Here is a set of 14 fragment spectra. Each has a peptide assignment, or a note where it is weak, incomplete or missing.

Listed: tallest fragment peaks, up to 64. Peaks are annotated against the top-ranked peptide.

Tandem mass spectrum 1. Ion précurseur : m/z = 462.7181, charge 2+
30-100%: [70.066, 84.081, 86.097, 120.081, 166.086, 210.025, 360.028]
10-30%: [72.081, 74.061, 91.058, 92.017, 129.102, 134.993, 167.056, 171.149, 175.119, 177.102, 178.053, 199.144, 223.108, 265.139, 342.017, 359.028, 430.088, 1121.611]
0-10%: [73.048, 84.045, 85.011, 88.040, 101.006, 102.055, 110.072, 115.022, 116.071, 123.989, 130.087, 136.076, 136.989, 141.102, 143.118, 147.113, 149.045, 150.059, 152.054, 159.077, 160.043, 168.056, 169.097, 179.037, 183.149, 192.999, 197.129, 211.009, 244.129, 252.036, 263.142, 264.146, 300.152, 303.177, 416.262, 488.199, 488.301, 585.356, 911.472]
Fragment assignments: 166.086 = y(1) +F, 223.108 = y(2) +G, 244.129 = b(2) +KD, 488.199 = b(4) +DE, 74.061 = Imm-T, 84.045 = Imm-E-H2O, 84.081 = Imm-K-NH3, 86.097 = Imm-L/I, 88.040 = Imm-D, 102.055 = Imm-E, 120.081 = Imm-F
Possible identities: {"KDDELTGF": "60%"}

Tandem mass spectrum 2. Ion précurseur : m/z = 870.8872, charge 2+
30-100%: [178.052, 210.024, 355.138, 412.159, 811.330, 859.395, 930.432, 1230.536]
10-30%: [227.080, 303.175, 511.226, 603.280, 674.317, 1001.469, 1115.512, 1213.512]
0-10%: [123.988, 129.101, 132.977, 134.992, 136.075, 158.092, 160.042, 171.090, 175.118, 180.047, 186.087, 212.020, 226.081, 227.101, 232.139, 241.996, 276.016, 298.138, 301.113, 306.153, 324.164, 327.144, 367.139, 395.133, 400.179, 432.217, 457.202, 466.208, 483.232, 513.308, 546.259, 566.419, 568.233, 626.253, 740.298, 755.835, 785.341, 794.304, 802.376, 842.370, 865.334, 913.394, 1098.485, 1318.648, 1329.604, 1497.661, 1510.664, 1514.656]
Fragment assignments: no ion series assigned
Possible identities: no peptide assigned

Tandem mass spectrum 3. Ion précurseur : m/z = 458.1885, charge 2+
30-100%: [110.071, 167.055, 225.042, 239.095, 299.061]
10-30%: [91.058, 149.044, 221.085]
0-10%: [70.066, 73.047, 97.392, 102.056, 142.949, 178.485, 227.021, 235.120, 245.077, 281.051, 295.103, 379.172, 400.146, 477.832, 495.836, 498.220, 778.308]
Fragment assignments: 400.146 = y(3) +HED, 778.308 = y(7), 235.120 = b(2) +HP, 379.172 = b(4) +GS, 245.077 = y(2)-H2O, 498.220 = b(5)-H2O, 70.066 = Imm-P, 102.056 = Imm-E, 110.071 = Imm-H
Possible identities: {"HPGSHHED": "75%"}

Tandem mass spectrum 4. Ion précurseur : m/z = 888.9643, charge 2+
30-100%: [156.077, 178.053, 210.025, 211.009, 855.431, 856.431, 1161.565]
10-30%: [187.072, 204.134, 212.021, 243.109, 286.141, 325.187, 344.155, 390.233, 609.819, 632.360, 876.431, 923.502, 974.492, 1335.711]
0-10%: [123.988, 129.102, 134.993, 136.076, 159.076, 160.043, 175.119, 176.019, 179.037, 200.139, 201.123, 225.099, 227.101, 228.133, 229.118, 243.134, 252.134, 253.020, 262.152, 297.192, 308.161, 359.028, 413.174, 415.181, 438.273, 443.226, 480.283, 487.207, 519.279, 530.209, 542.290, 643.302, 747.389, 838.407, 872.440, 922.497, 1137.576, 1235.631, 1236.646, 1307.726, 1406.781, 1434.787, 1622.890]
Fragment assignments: 156.077 = y(1) +H, 243.109 = y(2) +S, 344.155 = y(3) +T, 443.226 = y(4) +V, 542.290 = y(5) +V, 922.497 = y(9), 228.133 = b(2) +NI, 855.431 = b(7), 1235.631 = b(11), 225.099 = y(2)-H2O, 838.407 = b(7)-NH3, 200.139 = a(2), 480.283 = int PPSVV
Possible identities: {"NILDRQDPPSVVVTSH": "90%"}

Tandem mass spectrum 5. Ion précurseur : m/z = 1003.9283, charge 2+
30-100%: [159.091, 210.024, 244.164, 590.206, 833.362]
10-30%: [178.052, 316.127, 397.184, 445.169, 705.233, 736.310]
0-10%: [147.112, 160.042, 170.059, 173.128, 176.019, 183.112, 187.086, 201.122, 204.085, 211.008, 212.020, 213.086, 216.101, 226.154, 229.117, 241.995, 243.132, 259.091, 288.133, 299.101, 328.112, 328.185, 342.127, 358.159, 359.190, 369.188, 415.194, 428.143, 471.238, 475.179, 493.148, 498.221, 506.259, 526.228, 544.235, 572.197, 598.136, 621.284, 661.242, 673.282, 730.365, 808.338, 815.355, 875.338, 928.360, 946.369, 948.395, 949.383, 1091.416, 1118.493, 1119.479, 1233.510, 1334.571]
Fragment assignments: 147.112 = y(1) +K, 244.164 = y(2) +P, 359.190 = y(3) +D, 506.259 = y(4) +F, 621.284 = y(5) +D, 736.310 = y(6) +N[Deamidated], 833.362 = y(7) +P, 948.395 = y(8) +D, 1118.493 = y(10) +GL, 1233.510 = y(11) +D, 1334.571 = y(12) +T, 229.117 = b(2) +EV, 415.194 = b(3) +W, 544.235 = b(4) +E, 673.282 = b(5) +E, 946.369 = b(8) +TDG, 226.154 = y(2)-H2O, 815.355 = y(7)-H2O, 397.184 = b(3)-H2O, 526.228 = b(4)-H2O, 928.360 = b(8)-H2O, 201.122 = a(2), 213.086 = int DP, 259.091 = int EE, 288.133 = int WE-CO, 316.127 = int WE, 328.112 = int DPN[Deamidated], 445.169 = int WEE, 475.179 = int PN[Deamidated]DF, 590.206 = int PN[Deamidated]DFD, 159.091 = Imm-W
Possible identities: {"EVWEETDGLDPN[Deamidated]DFDPK": "99%"}

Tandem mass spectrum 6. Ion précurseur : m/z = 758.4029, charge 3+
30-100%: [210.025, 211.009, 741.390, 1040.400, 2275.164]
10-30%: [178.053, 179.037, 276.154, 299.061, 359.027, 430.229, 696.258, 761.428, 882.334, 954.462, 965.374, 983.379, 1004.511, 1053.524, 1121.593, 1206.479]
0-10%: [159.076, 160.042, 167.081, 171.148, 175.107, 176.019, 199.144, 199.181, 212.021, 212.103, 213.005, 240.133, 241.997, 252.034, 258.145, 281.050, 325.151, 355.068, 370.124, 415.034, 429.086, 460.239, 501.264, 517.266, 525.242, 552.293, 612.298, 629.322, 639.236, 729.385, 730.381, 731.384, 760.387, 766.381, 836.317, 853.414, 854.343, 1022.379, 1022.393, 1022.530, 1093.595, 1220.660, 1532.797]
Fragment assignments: 276.154 = y(2) +EK, 430.229 = y(4) +PG, 501.264 = y(5) +A, 629.322 = y(6) +Q, 766.381 = y(7) +H, 853.414 = y(8) +S, 954.462 = y(9) +T, 1053.524 = y(10) +V, 1532.797 = y(15), 741.390 = b(6), 1022.530 = b(9) +PPS, 1121.593 = b(10) +V, 1220.660 = b(11) +V, 258.145 = y(2)-H2O, 612.298 = y(6)-NH3, 1004.511 = b(9)-H2O, 552.293 = b(10)-H2O²⁺, 199.181 = a(2), 1093.595 = a(10)
Possible identities: {"ILDRQDPPSVVVTSHQAPGEK": "99%"}

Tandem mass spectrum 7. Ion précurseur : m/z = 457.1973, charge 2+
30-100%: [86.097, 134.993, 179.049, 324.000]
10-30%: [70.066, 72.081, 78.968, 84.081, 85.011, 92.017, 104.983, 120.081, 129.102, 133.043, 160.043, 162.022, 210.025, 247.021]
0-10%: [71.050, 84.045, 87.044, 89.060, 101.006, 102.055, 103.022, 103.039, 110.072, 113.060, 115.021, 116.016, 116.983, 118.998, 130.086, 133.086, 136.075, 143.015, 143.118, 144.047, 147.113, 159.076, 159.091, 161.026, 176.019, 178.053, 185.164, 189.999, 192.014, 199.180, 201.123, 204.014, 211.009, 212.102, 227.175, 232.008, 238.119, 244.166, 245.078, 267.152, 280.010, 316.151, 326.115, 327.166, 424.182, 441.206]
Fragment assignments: 179.049 = y(1) +C[Carbamidomethyl], 326.115 = y(2) +F, 212.102 = b(2) +NP, 441.206 = b(5) +SAA, 424.182 = b(5)-NH3, 70.066 = Imm-P, 120.081 = Imm-F, 133.043 = Imm-C(cam)
Possible identities: {"NPSAAFFC[Carbamidomethyl]": "35%"}

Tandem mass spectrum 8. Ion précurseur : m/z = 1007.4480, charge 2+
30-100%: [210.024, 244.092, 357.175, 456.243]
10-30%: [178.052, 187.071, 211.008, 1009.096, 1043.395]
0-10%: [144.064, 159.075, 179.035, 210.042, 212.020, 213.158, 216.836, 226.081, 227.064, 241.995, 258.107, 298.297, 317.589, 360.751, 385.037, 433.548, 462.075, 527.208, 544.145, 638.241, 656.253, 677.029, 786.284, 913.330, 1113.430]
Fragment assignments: 244.092 = b(2) +DQ, 357.175 = b(3) +L, 456.243 = b(4) +V, 187.071 = y(2)-H2O, 226.081 = b(2)-H2O, 227.064 = b(2)-NH3, 213.158 = int LV, 258.107 = int QE, 527.208 = int PDGQE, 656.253 = int PDGQEE
Possible identities: {"DQLVIPDGQEEEQEAAGEG": "50%"}

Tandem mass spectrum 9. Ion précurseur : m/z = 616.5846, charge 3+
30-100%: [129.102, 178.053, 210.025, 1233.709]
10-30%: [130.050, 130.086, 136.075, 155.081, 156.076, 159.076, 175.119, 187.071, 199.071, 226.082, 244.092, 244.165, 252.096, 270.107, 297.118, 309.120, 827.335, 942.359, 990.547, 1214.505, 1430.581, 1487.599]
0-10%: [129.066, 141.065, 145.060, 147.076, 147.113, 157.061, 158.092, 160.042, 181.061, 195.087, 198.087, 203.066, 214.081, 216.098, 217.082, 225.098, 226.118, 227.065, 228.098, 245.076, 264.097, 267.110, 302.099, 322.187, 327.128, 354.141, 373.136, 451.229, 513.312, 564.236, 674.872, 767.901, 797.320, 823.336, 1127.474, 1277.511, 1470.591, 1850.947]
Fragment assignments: 175.119 = y(1) +R, 322.187 = y(2) +F, 451.229 = y(3) +E, 226.118 = y(3)²⁺, 827.335 = y(6) +TC[Carbamidomethyl]D, 942.359 = y(7) +D, 1127.474 = y(9) +GK, 564.236 = y(9)²⁺, 1214.505 = y(10) +S, 1430.581 = y(12) +SE, 1487.599 = y(13) +G, 823.336 = y(15)²⁺ +GT, 203.066 = b(2) +SN[Deamidated], 158.092 = y(1)-NH3, 1470.591 = y(13)-NH3, 198.087 = int GTG-H2O, 216.098 = int GTG
Possible identities: {"SN[Deamidated]GTGSESGKDTC[Carbamidomethyl]DEFR": "90%"}

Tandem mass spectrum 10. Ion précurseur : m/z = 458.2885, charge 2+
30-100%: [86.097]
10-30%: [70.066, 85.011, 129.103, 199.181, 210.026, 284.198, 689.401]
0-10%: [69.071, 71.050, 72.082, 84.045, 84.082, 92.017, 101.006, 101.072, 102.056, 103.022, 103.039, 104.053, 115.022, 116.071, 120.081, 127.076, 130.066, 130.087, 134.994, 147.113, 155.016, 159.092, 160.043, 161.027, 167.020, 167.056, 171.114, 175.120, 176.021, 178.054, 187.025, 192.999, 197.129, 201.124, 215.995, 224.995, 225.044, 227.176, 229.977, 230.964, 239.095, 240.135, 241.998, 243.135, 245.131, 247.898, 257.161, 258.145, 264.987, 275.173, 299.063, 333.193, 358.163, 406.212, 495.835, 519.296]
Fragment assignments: 147.113 = y(1) +K, 275.173 = y(2) +Q, 406.212 = y(3) +M, 519.296 = y(4) +L, 689.401 = y(6) +GI, 227.176 = b(2) +II, 284.198 = b(3) +G, 129.103 = y(1)-H2O, 130.087 = y(1)-NH3, 257.161 = y(2)-H2O, 258.145 = y(2)-NH3, 199.181 = a(2), 171.114 = int IG, 245.131 = int LM, 84.045 = Imm-Q-NH3, 84.082 = Imm-K-NH3, 86.097 = Imm-L/I, 101.072 = Imm-Q, 104.053 = Imm-M
Possible identities: {"IIGILMQK": "99%"}

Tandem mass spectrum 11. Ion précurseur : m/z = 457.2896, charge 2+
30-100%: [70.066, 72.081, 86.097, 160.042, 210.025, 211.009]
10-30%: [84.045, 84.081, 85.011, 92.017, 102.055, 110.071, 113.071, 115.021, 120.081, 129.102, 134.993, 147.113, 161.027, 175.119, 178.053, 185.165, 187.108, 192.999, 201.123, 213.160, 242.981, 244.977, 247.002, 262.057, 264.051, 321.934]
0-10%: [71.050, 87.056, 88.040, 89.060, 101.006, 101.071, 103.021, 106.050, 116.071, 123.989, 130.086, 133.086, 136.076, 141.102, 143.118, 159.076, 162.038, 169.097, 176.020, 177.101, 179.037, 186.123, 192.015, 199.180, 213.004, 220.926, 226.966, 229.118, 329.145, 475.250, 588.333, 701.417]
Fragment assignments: 147.113 = y(1) +K, 475.250 = y(4) +AQE, 588.333 = y(5) +I, 701.417 = y(6) +L, 213.160 = b(2) +VL, 129.102 = y(1)-H2O, 130.086 = y(1)-NH3, 185.165 = a(2), 329.145 = int AQE, 72.081 = Imm-V, 84.045 = Imm-E-H2O, 84.081 = Imm-K-NH3, 86.097 = Imm-L/I, 101.071 = Imm-Q, 102.055 = Imm-E
Possible identities: {"VLLIAQEK": "65%"}

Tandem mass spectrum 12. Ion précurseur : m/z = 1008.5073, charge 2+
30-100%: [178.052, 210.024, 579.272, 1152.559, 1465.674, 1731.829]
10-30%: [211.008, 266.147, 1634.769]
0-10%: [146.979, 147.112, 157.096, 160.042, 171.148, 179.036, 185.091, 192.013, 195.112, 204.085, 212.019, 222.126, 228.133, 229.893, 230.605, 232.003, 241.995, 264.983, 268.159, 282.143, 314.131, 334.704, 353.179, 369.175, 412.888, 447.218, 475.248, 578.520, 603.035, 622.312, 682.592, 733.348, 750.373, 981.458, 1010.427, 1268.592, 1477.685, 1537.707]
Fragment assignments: 147.112 = y(1) +K, 475.248 = y(4) +QAE, 622.312 = y(5) +F, 750.373 = y(6) +Q, 1152.559 = y(10), 1465.674 = y(13) +PTD, 733.348 = y(13)²⁺, 171.148 = a(2), 266.147 = int PPA, 282.143 = int SPP, 314.131 = int PTD, 353.179 = int SPPA, 579.272 = int PPAPTD
Possible identities: {"VVSPPAPTDPSFAQFQAEK": "90%"}

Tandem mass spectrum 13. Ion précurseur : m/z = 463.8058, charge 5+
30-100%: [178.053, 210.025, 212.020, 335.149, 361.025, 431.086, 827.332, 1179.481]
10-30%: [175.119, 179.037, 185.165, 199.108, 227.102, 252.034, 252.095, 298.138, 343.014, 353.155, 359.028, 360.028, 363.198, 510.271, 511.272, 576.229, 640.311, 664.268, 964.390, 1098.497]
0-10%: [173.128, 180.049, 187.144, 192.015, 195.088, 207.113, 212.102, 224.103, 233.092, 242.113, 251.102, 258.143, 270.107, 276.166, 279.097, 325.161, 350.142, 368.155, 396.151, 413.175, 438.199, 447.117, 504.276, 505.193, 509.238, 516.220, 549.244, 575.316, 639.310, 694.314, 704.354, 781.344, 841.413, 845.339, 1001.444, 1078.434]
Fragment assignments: 504.276 = y(5), 575.316 = y(6) +A, 704.354 = y(7) +E, 841.413 = y(8) +H, 1001.444 = y(9) +C[Carbamidomethyl], 1098.497 = y(10) +P, 279.097 = b(2) +YD, 505.193 = b(4) +PE, 576.229 = b(5) +A, 258.143 = y(2)-NH3, 251.102 = a(2)
Possible identities: {"YDPEAASAPGSGNPC[Carbamidomethyl]HEASAAQK": "90%"}

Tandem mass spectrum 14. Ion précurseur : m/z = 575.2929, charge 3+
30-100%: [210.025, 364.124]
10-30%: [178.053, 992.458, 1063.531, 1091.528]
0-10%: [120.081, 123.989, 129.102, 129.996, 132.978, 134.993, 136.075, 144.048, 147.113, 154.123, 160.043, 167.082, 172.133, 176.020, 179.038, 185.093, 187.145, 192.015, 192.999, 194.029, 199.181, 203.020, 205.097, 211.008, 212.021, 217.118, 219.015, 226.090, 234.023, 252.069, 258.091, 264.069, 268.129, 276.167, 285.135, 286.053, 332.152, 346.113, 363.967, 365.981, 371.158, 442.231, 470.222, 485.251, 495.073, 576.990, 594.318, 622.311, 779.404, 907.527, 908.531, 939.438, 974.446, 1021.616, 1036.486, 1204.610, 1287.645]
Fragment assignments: 217.118 = y(2) +TP, 285.135 = b(2) +HF, 485.251 = b(4) +SI, 622.311 = b(5) +H, 992.458 = b(9), 1091.528 = b(10) +V, 1204.610 = b(11) +I, 974.446 = b(9)-H2O, 1287.645 = b(12)-H2O, 594.318 = a(5), 1063.531 = a(10), 120.081 = Imm-F
Possible identities: {"HFSIHPDTGVITTTTP": "90%"}

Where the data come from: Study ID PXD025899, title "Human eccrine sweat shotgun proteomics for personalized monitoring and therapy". Sampled organism(s): Homo sapiens. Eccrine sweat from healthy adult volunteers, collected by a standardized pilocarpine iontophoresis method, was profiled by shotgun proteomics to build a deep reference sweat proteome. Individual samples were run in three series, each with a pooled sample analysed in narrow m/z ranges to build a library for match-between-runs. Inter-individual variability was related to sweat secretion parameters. Digestion enzyme: trypsin. Data were collected on Q Exactive Plus. Charge deconvolution was applied to those fragments whose charge was readable.